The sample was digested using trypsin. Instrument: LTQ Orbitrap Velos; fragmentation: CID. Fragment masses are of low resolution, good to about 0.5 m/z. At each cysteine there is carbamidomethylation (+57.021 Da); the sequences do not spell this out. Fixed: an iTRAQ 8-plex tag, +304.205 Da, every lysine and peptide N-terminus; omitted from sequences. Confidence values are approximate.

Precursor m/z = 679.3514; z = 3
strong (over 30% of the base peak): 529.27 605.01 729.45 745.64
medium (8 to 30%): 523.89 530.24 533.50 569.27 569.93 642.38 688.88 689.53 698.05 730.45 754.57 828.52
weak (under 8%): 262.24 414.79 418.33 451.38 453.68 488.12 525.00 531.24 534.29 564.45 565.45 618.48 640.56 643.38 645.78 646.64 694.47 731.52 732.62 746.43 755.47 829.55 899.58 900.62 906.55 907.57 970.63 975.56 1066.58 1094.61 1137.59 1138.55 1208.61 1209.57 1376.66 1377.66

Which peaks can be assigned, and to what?
529.27 y4
642.38 y5
729.45 y6
828.52 y7
899.58 y8
970.63 y9
418.33 b1
533.50 b2
906.55 b5
1066.58 b6
1137.59 b7
569.27 b7(2+)
1208.61 b8
605.01 b8(2+)
698.05 b10(2+)
754.57 b11(2+)
1376.66 b10-H2O
688.88 b10-H2O(2+)
745.64 b11-H2O(2+)
530.24 y4 iso1
643.38 y5 iso1
730.45 y6 iso1
829.55 y7 iso1
900.62 y8 iso1
907.57 b5 iso1
1138.55 b7 iso1
1209.57 b8 iso1
1377.66 b10-H2O iso1

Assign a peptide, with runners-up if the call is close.
LDEPFCAAVSIPQER
Reliability: near certain
Next best: -

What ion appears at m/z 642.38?
The m/z 642.38 peak is y5, meaning the last 5 residues (IPQER), charge 1+.

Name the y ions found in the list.
y4, y5, y6, y7, y8 and y9.

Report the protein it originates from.
von Willebrand factor A domain containing 5B2 (Vwa5b2, D4A7U5, Rattus norvegicus), residues 1078 to 1092.